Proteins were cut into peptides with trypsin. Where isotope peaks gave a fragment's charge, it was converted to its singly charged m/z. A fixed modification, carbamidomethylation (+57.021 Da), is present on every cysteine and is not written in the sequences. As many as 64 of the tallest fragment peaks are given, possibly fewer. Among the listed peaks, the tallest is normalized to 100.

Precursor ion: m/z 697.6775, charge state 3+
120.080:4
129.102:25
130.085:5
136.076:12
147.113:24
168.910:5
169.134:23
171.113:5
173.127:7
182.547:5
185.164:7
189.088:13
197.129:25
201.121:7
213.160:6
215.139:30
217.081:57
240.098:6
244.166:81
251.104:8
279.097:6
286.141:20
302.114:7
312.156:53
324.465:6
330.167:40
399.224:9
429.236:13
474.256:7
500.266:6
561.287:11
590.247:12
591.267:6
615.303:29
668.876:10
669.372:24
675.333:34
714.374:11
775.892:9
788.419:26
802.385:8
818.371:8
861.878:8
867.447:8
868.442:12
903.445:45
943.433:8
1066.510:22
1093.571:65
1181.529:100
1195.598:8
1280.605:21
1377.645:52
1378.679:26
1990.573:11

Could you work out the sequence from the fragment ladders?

The precursor is at m/z 697.6775, its charge is 3+, and its neutral mass is 2090.011 Da.

The y series is read from the C-terminus and starts from water plus a proton (19.018):
y1 147.113: +128.095 = K
y2 244.166: +97.053 = P
y4 474.256: +230.090 = a gap that could be E + T, or M + V
y5 561.287: +87.031 = S
y6 675.333: +114.046 = N
y7 788.419: +113.086 = L/I
y8 903.445: +115.026 = D
y9 1066.510: +163.065 = Y
y10 1181.529: +115.019 = D
y11 1280.605: +99.076 = V
y12 1377.645: +97.040 = P
What is left from the last y ion to MH+: 713.37 = a gap that this step does not resolve

b ladder as read from the N-terminus, with a proton (1.007) as the base:
b2 217.081: +216.074 = a gap that could be D + T, or E + S
b3 330.167: +113.086 = L/I
b4 429.236: +99.069 = V
b5 500.266: +71.030 = A
b6 615.303: +115.037 = D
b7 714.374: +99.071 = V

That gives [216.074 Da]LVADVPVDYDLNS[230.090 Da]PK; these steps do not settle the rest. Read L as L or I.

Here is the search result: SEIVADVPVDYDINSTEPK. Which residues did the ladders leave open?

216.074 = SE (calculated 216.075)
230.090 = TE (calculated 230.090)
Its calculated mass is 2090.006 Da, and the precursor gives 2090.011.

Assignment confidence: almost certain
Assignments: 147.113 y1; 244.166 y2; 474.256 y4; 561.287 y5; 675.333 y6; 788.419 y7; 903.445 y8; 1066.510 y9; 1181.529 y10; 591.267 y10++; 1280.605 y11; 1377.645 y12; 217.081 b2; 330.167 b3; 429.236 b4; 500.266 b5; 615.303 b6; 714.374 b7; 129.102 y1-H2O; 130.085 y1-NH3; 312.156 b3-H2O; 189.088 a2; 169.134 int(VP-CO); 171.113 int(VA); 185.164 int(IV-CO); 197.129 int(VP); 213.160 int(IV); 251.104 int(DY-CO); 279.097 int(DY); 286.141 int(VAD); 399.224 int(IVAD); 590.247 int(PVDYD); 136.076 Y immonium